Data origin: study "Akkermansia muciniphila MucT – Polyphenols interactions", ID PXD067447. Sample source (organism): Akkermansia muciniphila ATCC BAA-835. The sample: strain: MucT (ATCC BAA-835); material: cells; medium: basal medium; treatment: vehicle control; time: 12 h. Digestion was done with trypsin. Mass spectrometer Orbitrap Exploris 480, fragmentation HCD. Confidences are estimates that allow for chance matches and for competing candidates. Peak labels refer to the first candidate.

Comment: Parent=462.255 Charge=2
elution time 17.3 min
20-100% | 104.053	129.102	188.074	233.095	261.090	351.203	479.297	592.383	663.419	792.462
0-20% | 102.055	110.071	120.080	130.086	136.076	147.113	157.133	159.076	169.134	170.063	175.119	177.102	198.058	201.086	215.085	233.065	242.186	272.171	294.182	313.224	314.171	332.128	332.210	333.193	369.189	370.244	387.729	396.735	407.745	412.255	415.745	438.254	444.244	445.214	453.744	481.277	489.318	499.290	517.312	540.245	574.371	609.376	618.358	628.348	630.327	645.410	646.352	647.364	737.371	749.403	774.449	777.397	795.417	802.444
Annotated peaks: 147.113: y1 +K; 294.182: y2 +F; 351.203: y3 +G; 479.297: y4 +K; 592.383: y5 +L; 663.419: y6 +A; 332.210: y6^2+; 792.462: y7 +E; 396.735: y7^2+; 261.090: b2 +ME; 332.128: b3 +A; 445.214: b4 +L; 630.327: b6 +KG; 777.397: b7 +F; 129.102: y1-H2O; 130.086: y1-NH3; 333.193: y3-H2O; 774.449: y7-H2O; 387.729: y7-H2O^2+; 233.095: a2; 749.403: a7; 453.744: p-NH3^2+; 201.086: internal EA; 242.186: internal LK; 313.224: internal ALK; 314.171: internal EAL; 370.244: internal ALKG; 102.055: imm(E); 104.053: imm(M); 120.080: imm(F)
Proposed peptide: MEALKGFK (very strong, 99%)
Calculated monoisotopic mass: 922.4946 Da | Matched intensity: 82% | Cleavages seen: 7 of 7 | Protein: DEAD/DEAH box helicase domain protein (Amuc_2025, B2UP64) | Order taken from the database: none